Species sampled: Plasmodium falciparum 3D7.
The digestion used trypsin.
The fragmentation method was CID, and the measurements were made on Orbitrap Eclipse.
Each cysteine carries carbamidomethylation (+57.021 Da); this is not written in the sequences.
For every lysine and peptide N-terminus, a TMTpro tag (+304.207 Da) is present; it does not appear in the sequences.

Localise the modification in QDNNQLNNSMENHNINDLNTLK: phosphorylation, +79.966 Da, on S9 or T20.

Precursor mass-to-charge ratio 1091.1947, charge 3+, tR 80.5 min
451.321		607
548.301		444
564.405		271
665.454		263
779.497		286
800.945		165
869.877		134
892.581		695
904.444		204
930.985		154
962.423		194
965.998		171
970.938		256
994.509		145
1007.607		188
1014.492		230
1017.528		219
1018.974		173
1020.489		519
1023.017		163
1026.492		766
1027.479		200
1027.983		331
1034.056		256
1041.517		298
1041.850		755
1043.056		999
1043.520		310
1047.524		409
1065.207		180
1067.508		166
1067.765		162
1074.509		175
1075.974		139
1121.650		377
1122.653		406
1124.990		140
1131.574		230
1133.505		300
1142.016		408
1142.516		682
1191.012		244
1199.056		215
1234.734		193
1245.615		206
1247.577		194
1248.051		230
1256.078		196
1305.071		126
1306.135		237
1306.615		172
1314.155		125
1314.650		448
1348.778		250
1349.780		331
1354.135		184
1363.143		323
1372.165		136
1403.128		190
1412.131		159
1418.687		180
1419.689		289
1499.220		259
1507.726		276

site: S9 | peptide: QDNNQLNNS[Phospho]MENHNINDLNTLK. Take y4 at 779.497, y5 at 892.581 and y7 at 1121.650: this evidence fits S9 and not T20.

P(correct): 99%
Peak assignments:
ion	m/z
y5	892.58
y1	451.32
b9-H3PO4	1314.65
b2	548.30
y7 M+1	1122.65
y7	1121.65
y9 M+1	1349.78
y4	779.50
y2	564.41
y3	665.45
y9	1348.78
b7	1131.57
b6	1017.53
b8	1245.62
b5	904.44
y8	1234.73
y6	1007.61
y20-NH3(2+)	1354.14
b15(2+)	1075.97